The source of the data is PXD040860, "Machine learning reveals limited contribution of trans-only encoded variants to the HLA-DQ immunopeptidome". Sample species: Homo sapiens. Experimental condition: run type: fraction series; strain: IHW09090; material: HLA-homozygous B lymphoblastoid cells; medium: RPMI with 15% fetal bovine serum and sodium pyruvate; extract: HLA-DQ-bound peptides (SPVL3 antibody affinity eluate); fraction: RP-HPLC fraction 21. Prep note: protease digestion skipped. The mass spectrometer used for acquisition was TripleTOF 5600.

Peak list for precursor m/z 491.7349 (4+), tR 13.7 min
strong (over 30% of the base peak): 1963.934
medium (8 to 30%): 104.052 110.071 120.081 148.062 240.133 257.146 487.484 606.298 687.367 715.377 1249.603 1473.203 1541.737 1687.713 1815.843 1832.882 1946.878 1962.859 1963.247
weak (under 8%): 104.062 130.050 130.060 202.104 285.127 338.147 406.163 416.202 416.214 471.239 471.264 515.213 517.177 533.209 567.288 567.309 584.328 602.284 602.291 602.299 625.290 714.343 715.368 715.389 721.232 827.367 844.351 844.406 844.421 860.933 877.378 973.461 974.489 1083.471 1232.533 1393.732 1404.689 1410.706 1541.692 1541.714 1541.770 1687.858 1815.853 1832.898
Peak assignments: y(1) 148.062, y(10)^2 625.290, y(14) 1832.882, b(3) 416.202, b(4) 602.284, b(5) 715.368, b(11) 1404.689, b(12) 1541.737, b(14)^3 606.298, y(1)-18 130.050, y(3)-17 406.163, y(7)-17 844.351, y(10)-17 1232.533, y(13)-17^2 844.406, y(14)-17 1815.853, precursor-17^4 487.484, precursor 1963.934, int(AEH) 338.147, imm. M 104.052, imm. H 110.071, imm. F 120.081
Best hit: MQRWIMEKTAEHFQE (almost certain)
Mods: none
Formula: C86H130N24O25S2
Error: +1.2 ppm
Bond coverage: 7 of 14
Protein match: 45 kDa calcium-binding protein (SDF4, Q9BRK5)
Residues: 123-137